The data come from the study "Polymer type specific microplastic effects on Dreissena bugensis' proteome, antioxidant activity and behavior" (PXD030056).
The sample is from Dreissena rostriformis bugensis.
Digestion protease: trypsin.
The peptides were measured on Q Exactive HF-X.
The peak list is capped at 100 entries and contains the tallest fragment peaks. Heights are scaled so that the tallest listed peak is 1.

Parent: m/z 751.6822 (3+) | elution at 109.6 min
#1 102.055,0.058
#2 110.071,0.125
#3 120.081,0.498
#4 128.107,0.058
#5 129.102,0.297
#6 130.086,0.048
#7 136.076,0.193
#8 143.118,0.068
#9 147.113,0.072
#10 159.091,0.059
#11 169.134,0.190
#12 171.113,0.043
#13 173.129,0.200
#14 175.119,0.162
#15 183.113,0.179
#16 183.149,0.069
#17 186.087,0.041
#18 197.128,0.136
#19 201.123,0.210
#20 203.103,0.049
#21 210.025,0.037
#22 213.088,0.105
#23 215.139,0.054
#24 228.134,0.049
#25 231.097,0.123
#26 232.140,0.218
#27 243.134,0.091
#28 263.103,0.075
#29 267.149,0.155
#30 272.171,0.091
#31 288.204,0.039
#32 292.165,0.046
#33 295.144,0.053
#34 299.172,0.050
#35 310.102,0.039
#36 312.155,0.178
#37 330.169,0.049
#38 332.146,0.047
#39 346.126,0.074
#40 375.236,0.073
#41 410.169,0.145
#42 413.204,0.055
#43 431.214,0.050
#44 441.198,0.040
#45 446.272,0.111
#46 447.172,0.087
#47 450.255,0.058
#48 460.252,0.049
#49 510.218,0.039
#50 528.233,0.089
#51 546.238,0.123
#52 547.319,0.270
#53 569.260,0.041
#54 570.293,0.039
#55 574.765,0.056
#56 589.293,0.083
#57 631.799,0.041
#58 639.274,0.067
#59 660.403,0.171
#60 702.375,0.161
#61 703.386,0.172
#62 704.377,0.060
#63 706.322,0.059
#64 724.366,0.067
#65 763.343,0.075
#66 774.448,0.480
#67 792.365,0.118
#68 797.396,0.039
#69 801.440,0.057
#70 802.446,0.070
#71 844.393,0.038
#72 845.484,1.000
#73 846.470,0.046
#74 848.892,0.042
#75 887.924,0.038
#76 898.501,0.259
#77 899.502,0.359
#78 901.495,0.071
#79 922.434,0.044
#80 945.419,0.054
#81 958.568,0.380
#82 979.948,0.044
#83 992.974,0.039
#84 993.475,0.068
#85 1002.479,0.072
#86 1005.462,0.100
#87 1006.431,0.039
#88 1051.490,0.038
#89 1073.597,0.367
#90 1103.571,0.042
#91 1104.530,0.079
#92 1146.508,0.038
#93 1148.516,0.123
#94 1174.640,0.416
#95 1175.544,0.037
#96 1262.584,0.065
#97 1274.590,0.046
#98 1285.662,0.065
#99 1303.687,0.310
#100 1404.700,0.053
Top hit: FFDFLSAYSAVNQGHC(cam)HPR (confident)
Modifications: carbamidomethylation on C16
Precursor mass error: +1.2 ppm
Explained intensity: 18%
Cleavages seen: 13 of 18
Precursor neutral mass: 2252.025 Da
Fragment assignments: 175.119 y1; 272.171 y2; 569.260 y4; 706.322 y5; 763.343 y6; 1005.462 y8; 1104.530 y9; 1175.544 y10; 1262.584 y11; 631.799 y11^2+; 792.365 y14^2+; 848.892 y15^2+; 922.434 y16^2+; 979.948 y17^2+; 295.144 b2; 410.169 b3; 267.149 a2; 110.071 Imm-H; 120.081 Imm-F; 136.076 Imm-Y